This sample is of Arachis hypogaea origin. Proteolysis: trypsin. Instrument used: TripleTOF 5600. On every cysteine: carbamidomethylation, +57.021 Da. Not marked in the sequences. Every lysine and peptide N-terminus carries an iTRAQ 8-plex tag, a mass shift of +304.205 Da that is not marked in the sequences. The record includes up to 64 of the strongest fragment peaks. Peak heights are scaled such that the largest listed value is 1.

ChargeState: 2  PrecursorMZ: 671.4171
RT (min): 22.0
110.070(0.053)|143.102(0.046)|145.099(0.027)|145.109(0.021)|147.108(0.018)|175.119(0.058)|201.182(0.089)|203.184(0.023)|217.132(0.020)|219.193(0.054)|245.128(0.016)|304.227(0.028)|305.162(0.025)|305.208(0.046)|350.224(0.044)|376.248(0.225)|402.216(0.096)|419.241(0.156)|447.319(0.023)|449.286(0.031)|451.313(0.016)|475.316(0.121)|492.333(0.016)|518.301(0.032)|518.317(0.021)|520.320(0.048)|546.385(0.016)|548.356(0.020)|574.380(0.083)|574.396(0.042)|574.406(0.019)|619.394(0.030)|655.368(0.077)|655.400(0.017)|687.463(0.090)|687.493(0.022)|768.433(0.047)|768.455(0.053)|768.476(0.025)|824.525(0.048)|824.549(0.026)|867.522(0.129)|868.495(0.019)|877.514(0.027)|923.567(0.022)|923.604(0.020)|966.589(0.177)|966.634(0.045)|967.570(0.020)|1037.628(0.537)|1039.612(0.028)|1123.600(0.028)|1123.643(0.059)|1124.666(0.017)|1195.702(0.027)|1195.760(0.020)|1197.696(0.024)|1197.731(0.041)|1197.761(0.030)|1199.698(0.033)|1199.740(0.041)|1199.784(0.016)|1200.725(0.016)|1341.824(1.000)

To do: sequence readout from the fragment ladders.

For the precursor at m/z 671.4171 in charge state 2+, the neutral mass is 1340.820 Da.

y ions in order from the C-terminus, measured from water plus a proton (19.018):
y1 175.119: +156.101 = R
y3 419.241: +244.122 = a gap, perhaps F + P, or L/I + M
y4 518.301: +99.060 = V
y5 655.368: +137.067 = H
y6 768.455: +113.087 = L/I
y7 867.522: +99.067 = V
y8 966.589: +99.067 = V
MH+ - last y ion: 375.24 = A with the terminal +304.21

b series read N-terminus first; origin at a proton (1.007):
b1 376.248: +375.241 = A with the terminal +304.21
b2 475.316: +99.068 = V
b3 574.380: +99.064 = V
b4 687.463: +113.083 = L/I
b5 824.525: +137.062 = H
b6 923.604: +99.079 = V
From: last b ion; to: whole peptide (MH+ - H2O); difference: 400.21 = a stretch that the mass alone does not identify

The steps fix AVVLHV[gap 244.122]R, where a mass stands for residues that they leave open. Any L could be I.

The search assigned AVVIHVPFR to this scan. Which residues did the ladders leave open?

Gap 244.122 -> PF (244.121)
Its calculated mass is 1340.824 Da, and the precursor gives 1340.820.

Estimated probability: 99%
Fragment matches:
imm(H): 110.07
y1: 175.12
y2-NH3: 305.16
b1: 376.25
y3-NH3: 402.22
y3: 419.24
a2: 447.32
VVIH internal: 449.29
b2: 475.32
y4: 518.30
a3: 546.39
b3: 574.38
y5: 655.37
b4: 687.46
y6: 768.46
b5: 824.53
y7: 867.52
b6: 923.60
y8: 966.59
parent: 1341.82